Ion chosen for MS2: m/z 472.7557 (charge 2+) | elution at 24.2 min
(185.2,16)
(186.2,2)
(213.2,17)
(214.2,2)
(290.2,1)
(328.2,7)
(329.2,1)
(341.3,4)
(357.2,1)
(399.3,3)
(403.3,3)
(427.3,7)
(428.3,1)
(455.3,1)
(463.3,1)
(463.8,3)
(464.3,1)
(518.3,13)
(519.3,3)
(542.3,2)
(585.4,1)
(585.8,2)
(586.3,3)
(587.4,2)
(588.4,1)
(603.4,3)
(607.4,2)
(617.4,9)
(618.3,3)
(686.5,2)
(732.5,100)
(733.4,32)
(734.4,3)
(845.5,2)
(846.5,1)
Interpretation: VIDVDLDR
Chance of being right: 0.50
Next best: VLDVDLDR (0.50)
Leucine and isoleucine cannot be told apart here.
Measured neutral mass: 943.497 Da
Fragment matches for the leading candidate:
(185.2,16) [a2]
(186.2,2) [?]
(213.2,17) [b2]
(214.2,2) [?]
(290.2,1) [y2]
(328.2,7) [b3]
(329.2,1) [?]
(341.3,4) [?]
(357.2,1) [?]
(399.3,3) [a4]
(403.3,3) [y3]
(427.3,7) [b4]
(428.3,1) [b4 13C]
(455.3,1) [?]
(463.3,1) [?]
(463.8,3) [precursor-H2O++]
(464.3,1) [?]
(518.3,13) [y4]
(519.3,3) [y4 13C]
(542.3,2) [b5]
(585.4,1) [?]
(585.8,2) [?]
(586.3,3) [?]
(587.4,2) [?]
(588.4,1) [?]
(603.4,3) [?]
(607.4,2) [?]
(617.4,9) [y5]
(618.3,3) [y5 13C]
(686.5,2) [?]
(732.5,100) [y6]
(733.4,32) [y6 13C]
(734.4,3) [?]
(845.5,2) [y7]
(846.5,1) [y7 13C]

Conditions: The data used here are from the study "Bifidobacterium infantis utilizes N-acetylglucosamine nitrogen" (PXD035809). The study's record names Bifidobacterium longum subsp. infantis and Bifidobacterium longum subsp. infantis ATCC 15697 = JCM 1222 = DSM 20088. Sample conditions: strain: ATCC 15697 (UMA 272); material: cells; medium: modified MRS with L-cysteine 0.03% only; time: mid-exponential phase. Proteolysis was carried out with trypsin. Analysis was carried out on Orbitrap Fusion. Expect fragment mass errors of up to 0.5 m/z.